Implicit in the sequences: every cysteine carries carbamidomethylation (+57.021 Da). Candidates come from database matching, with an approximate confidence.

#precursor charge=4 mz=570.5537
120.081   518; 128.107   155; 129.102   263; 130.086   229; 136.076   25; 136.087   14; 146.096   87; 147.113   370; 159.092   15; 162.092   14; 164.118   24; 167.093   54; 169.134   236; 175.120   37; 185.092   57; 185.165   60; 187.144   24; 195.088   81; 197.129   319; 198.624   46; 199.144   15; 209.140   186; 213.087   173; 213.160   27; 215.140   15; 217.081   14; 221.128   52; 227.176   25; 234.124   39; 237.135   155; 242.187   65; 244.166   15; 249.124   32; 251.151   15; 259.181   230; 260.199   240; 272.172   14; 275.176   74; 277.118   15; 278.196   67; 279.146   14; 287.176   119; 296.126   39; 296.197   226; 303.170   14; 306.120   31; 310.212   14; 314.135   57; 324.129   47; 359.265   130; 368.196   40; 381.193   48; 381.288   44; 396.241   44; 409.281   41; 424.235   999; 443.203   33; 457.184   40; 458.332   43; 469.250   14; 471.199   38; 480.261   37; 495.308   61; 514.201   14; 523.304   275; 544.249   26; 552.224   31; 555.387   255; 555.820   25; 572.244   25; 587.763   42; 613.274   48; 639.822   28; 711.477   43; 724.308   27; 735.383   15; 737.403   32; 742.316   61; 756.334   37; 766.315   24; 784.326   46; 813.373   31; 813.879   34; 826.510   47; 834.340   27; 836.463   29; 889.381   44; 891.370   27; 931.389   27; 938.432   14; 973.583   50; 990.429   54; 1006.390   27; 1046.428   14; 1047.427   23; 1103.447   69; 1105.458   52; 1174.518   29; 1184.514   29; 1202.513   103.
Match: [Delta:H(2)C(2)]-FLHVPDTFEGHFDGVPVVLK
Estimated confidence: 0.90
Monoisotopic mass: 2278.1786 Da
Mass error: +3.1 ppm
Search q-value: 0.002
Measured neutral mass: 2278.186 Da
Residues the ladder does not order: F1-L2, P5-D6, T7-G10, H11-F12
What each peak is:
120.081 immonium F
129.102 y1-H2O
130.086 y1-NH3
146.096 a1
147.113 y1
167.093 int(GH-CO)
169.134 int(VP-CO)
185.092 int(PD-CO)
185.165 int(VL-CO)
195.088 int(GH)
197.129 int(VP)
199.144 int(VV)
209.140 int(HV-CO)
213.087 int(PD)
213.160 int(VL)
217.081 int(DT)
221.128 int(TF-CO)
237.135 int(HV)
242.187 y2-H2O
249.124 int(TF)
251.151 int(LH)
259.181 a2
260.199 y2
277.118 int(FE)
278.196 y5(2+)
287.176 b2
296.126 int(PDT-H2O)
296.197 int(VPV)
306.120 int(EGH-H2O)
314.135 int(PDT)
324.129 int(EGH)
359.265 y3
368.196 b6(2+)
396.241 a3
409.281 int(PVVL)
424.235 b3
457.184 int(GHFD)
458.332 y4
471.199 int(FEGH)
495.308 a4
523.304 b4
555.387 y5
555.820 y10(2+)
711.477 y7
735.383 b6
813.373 b14(2+)
813.879 b14(2+) 13C
826.510 y8

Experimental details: The digestion used trypsin. The peptide ions were fragmented by HCD; the mass spectrometer was Q Exactive.